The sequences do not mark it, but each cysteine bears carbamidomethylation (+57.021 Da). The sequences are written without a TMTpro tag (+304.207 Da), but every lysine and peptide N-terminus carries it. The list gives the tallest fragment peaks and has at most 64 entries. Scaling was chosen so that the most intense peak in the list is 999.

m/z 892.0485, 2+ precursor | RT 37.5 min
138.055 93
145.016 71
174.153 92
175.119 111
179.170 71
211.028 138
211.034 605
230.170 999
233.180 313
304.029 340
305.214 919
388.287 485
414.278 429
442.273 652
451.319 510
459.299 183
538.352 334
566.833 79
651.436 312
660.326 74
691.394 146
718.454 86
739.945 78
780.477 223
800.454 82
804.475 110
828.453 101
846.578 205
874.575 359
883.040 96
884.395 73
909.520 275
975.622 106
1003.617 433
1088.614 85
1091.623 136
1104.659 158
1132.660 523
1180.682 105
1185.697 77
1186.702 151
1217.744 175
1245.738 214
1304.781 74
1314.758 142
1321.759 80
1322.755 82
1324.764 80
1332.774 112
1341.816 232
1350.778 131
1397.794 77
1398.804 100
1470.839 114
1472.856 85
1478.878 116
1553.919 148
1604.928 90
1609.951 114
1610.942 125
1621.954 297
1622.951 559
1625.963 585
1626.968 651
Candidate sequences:
1) HKEELSK (near certain)
Molecular formula: C61[13C]21H138N14[15N]6O22; Precursor mass error: +0.2 ppm; Explained intensity: 46%; Source protein: NADPH-dependent 3-keto-steroid reductase Hsd3b5 (Hsd3b5, P27364); Residues: 43-49; Precursor neutral mass: 1782.082 Da
Peak identities: y1 at 451.319 | y2 at 538.352 | y3 at 651.436 | y4 at 780.477 | y5 at 909.520 | y6 at 1341.816 | b1 at 442.273 | b2 at 874.575 | b3 at 1003.617 | b4 at 1132.660 | b4++ at 566.833 | b5 at 1245.738 | b6 at 1332.774 | b6-H2O at 1314.758 | a1 at 414.278 | a2 at 846.578 | a3 at 975.622 | a4 at 1104.659 | a5 at 1217.744 | a6 at 1304.781 | precursor-H2O++ at 883.040 | internal-KEE at 691.394 | internal-KEEL at 804.475 | cleaved tag at 305.214

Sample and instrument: Derived from Rattus norvegicus. Conditions of this sample: strain: Wistar (RjHan:WI), male; material: liver; fraction: 2. Proteins were subjected to digestion with trypsin. Acquisition: HCD on Q Exactive HF.